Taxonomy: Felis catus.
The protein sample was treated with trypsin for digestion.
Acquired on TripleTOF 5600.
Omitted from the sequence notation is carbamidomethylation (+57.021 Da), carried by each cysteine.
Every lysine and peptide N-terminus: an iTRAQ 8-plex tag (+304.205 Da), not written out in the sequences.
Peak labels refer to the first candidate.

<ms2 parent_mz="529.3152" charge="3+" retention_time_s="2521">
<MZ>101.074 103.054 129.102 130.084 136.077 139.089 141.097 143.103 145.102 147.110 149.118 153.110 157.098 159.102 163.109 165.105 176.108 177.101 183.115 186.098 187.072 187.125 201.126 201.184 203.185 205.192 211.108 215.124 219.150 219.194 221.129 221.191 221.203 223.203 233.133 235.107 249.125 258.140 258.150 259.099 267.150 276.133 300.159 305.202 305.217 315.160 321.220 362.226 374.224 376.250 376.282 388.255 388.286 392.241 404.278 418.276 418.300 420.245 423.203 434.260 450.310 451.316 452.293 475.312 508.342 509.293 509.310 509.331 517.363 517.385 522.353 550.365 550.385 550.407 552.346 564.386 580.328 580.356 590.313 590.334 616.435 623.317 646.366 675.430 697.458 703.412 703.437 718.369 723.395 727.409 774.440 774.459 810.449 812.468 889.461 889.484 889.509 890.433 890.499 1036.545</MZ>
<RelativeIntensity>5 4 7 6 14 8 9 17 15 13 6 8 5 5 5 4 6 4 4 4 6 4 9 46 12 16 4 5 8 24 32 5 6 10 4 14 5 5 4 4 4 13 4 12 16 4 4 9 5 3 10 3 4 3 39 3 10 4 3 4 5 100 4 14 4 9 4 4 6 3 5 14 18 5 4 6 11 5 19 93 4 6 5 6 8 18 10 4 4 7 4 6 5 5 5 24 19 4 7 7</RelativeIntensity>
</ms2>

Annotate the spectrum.
451.316 is y1 | 550.385 is y2 | 697.458 is y3 | 812.468 is y4 | 404.278 is b1 | 475.312 is b2 | 590.334 is b3 | 703.437 is b4 | 774.459 is b5 | 889.484 is b6 | 1036.545 is b7 | 376.282 is a1 | 675.430 is a4

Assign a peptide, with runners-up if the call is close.
VADLADFVK (0.99)

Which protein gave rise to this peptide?
Peptidase M3A/M3B catalytic domain-containing protein (MIPEP, A0ABI7YP33), residues 118 to 126.